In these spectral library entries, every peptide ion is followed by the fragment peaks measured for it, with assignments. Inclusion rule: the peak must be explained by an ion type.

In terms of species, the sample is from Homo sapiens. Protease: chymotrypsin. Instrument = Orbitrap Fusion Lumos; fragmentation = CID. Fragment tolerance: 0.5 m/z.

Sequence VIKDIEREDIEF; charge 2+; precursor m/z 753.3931
277.21	14 <y2-H2O+>
606.58	57 <b10++>
647.65	94 <y10++>
670.91	100 <b11++>
698.41	21 <b6+>
704.16	22 <y11++>
744.60	43 <precursor-H2O++>
808.47	22 <y6+>
937.45	22 <y7+>
983.62	21 <b8+>
1050.60	23 <y8+>
1051.55	14 <y8+ isotope>
1098.63	44 <b9+>
1099.57	24 <b9+ isotope>
1165.58	46 <y9+>
1166.56	22 <y9+ isotope>
1211.75	48 <b10+>
1212.74	26 <b10+ isotope>
1293.69	18 <y10+>
Confidence: 99%